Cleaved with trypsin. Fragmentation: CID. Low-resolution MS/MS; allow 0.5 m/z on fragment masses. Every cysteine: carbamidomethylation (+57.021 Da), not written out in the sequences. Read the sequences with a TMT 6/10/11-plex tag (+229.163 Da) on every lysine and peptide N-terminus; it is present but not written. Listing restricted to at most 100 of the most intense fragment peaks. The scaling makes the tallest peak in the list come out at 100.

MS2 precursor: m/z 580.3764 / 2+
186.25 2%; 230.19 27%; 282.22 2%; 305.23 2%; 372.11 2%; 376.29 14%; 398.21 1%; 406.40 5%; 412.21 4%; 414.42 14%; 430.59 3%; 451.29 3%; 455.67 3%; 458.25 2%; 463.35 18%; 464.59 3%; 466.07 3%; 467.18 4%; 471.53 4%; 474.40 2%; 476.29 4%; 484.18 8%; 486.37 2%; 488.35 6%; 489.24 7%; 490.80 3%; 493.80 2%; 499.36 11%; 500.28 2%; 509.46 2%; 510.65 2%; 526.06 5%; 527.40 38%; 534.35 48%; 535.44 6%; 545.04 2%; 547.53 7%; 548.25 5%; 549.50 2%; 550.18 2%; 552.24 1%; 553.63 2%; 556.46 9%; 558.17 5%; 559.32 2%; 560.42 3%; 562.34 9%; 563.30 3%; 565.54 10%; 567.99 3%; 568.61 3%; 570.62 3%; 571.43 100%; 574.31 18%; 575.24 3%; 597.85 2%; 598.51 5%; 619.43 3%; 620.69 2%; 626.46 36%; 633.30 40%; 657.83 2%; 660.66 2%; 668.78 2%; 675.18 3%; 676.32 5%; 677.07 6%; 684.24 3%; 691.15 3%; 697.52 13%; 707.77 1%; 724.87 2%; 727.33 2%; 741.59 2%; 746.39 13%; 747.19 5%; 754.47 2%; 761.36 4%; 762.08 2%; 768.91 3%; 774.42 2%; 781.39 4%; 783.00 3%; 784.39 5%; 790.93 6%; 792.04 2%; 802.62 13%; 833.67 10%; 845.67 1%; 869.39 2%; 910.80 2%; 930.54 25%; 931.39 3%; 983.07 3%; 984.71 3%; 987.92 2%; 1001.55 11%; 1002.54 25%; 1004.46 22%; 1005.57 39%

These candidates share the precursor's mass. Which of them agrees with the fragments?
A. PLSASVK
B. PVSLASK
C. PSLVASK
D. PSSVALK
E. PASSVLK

Option C.

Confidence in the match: 0.99
Matched peaks: 571.43 [precursor-18(2+)], 534.35 [y3], 633.30 [y4], 527.40 [b3], 626.46 [b4], 463.35 [y2], 376.29 [y1], 414.42 [b2], 697.52 [b5], 499.36 [a3], 833.67 [y6], 535.44 [y3 M+1], 598.51 [a4], 509.46 [b3-18]